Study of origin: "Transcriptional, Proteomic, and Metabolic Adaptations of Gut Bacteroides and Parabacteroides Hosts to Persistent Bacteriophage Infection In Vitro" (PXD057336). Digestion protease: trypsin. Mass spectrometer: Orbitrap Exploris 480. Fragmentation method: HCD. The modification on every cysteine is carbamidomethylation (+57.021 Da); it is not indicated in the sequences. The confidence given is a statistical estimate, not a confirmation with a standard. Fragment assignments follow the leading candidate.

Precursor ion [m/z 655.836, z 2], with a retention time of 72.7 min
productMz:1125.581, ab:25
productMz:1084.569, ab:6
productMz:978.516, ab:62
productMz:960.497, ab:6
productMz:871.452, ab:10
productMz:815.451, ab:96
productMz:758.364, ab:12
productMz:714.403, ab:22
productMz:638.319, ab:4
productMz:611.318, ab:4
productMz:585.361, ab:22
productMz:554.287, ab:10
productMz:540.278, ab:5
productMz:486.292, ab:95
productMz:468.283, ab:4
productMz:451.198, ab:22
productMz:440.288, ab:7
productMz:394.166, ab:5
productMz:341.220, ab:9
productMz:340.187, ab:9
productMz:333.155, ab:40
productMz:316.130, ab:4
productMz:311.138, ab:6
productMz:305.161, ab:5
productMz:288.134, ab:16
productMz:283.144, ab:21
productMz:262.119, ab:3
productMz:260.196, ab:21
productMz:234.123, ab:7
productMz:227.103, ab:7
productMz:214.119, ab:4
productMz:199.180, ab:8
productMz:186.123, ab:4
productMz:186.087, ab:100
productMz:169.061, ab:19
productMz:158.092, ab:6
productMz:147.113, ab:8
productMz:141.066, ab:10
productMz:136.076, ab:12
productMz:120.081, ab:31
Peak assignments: {"147.113": "y1", "260.196": "y2", "486.292": "y4", "585.361": "y5", "714.403": "y6", "815.451": "y7", "978.516": "y8", "1125.581": "y9", "186.087": "b2", "333.155": "b3", "468.283": "y4-H2O", "960.497": "y8-H2O", "554.287": "y9-H2O++", "169.061": "b2-NH3", "316.130": "b3-NH3", "158.092": "a2", "305.161": "a3", "227.103": "int(PE)", "234.123": "int(NF-CO)", "262.119": "int(NF)", "283.144": "int(FY-CO)", "311.138": "int(FY)", "340.187": "int(PEL)", "120.081": "imm. F", "136.076": "imm. Y"}
Possible peptides:
#1 ANFYTEVPELK 0.99
Chemical formula: C61H91N13O19
Share of listed intensity explained: 84%
Measured neutral mass: 1309.657 Da
Residues the ladder does not order: A1-N2, P8-E9